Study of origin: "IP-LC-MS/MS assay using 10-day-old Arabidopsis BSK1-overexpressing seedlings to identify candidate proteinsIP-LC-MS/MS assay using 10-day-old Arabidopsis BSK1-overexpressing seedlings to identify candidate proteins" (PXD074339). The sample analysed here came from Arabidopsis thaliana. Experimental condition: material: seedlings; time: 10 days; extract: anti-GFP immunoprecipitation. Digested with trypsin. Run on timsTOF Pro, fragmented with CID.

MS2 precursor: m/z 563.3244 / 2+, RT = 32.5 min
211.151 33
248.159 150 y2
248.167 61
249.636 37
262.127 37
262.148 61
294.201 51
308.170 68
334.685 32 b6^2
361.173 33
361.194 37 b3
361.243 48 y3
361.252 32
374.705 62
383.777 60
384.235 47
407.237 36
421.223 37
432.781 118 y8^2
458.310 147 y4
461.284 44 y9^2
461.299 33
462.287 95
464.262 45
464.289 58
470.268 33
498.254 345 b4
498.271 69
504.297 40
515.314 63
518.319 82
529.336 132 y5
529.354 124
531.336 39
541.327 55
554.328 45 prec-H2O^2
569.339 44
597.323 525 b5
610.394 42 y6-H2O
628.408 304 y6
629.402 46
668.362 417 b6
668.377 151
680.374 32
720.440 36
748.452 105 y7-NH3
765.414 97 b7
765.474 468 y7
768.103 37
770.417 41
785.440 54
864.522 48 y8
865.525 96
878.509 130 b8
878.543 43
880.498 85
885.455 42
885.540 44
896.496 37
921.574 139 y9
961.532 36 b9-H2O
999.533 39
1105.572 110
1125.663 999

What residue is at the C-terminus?
Lysine (K)

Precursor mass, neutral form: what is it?
First m/z − 1.00728, then × 2: 1124.634 Da.

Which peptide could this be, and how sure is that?
#1 (cam)-FGVHVAPITK - probable

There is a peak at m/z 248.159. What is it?
The peak at m/z 248.159 comes from y2, that is, the last 2 residues (TK), charge 1+.